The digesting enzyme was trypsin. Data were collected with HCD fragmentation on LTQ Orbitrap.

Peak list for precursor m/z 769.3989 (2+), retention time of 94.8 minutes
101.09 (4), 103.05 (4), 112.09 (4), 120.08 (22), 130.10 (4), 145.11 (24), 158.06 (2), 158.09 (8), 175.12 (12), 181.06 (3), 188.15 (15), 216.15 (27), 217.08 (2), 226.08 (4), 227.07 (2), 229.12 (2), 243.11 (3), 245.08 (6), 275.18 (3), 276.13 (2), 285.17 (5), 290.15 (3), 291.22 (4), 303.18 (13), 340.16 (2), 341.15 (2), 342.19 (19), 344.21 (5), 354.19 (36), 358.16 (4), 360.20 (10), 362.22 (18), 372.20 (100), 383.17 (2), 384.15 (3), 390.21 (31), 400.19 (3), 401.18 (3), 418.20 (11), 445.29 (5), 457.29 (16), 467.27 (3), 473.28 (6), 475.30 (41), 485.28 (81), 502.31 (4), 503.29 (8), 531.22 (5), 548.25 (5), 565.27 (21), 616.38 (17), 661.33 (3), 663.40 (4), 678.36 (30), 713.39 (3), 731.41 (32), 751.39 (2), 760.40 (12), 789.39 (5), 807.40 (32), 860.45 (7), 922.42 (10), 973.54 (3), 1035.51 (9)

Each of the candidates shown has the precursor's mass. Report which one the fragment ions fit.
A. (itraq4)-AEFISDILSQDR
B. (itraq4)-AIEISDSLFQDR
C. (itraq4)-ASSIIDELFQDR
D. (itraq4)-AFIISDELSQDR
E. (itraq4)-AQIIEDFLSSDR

The answer is C, (itraq4)-ASSIIDELFQDR. A count of matched b and y ions gives 6 for A, 8 for B, 16 for C, 4 for D and 5 for E.

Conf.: firm
Labelled peaks: 175.12 y1 | 290.15 y2 | 418.20 y3 | 565.27 y4 | 678.36 y5 | 807.40 y6 | 922.42 y7 | 1035.51 y8 | 216.15 b1 | 303.18 b2 | 390.21 b3 | 503.29 b4 | 616.38 b5 | 731.41 b6 | 860.45 b7 | 973.54 b8 | 158.09 y1-NH3 | 400.19 y3-H2O | 401.18 y3-NH3 | 548.25 y4-NH3 | 661.33 y5-NH3 | 789.39 y6-H2O | 285.17 b2-H2O | 372.20 b3-H2O | 485.28 b4-H2O | 713.39 b6-H2O | 188.15 a1 | 275.18 a2 | 362.22 a3 | 475.30 a4 | 760.40 parent-H2O++ | 217.08 int(DE-CO) | 227.07 int(DE-H2O) | 229.12 int(ID) | 245.08 int(DE) | 276.13 int(FQ) | 358.16 int(IDE) | 112.09 immonium R-NH3 | 120.08 immonium F | 145.11 cleaved tag